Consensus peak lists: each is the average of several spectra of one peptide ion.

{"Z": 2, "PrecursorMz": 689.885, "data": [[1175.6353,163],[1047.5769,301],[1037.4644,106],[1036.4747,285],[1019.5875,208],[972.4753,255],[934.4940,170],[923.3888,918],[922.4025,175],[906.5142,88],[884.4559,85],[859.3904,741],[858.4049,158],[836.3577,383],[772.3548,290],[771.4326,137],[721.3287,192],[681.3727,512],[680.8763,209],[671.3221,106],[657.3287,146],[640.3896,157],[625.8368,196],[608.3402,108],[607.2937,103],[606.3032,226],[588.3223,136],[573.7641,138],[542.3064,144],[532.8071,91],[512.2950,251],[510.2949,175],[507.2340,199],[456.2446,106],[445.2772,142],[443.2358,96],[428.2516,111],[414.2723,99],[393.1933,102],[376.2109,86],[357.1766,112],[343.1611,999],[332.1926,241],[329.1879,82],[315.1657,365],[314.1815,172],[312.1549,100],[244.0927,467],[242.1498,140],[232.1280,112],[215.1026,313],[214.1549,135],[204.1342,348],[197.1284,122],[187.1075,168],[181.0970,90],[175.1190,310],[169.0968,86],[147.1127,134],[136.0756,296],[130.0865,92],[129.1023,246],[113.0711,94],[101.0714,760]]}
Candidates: {"RANAVKMYLQGK": "99%"}
Modified residues: none | Calculated monoisotopic mass: 1377.7551 Da | Cleavages seen: 7 of 11 | Source protein: Peptidoglycan-associated lipoprotein (pal, P0A912) | Protein positions: 125-136 | Residues the ladder does not order: R1-V5
Marked peaks:
* 101.0714 = immonium Q
* 129.1023 = y1-H2O
* 130.0865 = y1-NH3
* 136.0756 = immonium Y
* 147.1127 = y1
* 187.1075 = y2-NH3
* 204.1342 = y2
* 314.1815 = y3-H2O
* 315.1657 = y3-NH3
* 332.1926 = y3
* 428.2516 = y4-NH3
* 445.2772 = y4
* 512.2950 = b5
* 588.3223 = b10++
* 608.3402 = y5
* 640.3896 = b6
* 680.8763 = parent-H2O++
* 681.3727 = parent-NH3++
* 771.4326 = b7
* 934.4940 = b8
* 1019.5875 = a9
* 1047.5769 = b9
* 1175.6353 = b10

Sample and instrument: Material from Escherichia coli was analysed. Fragmentation = HCD.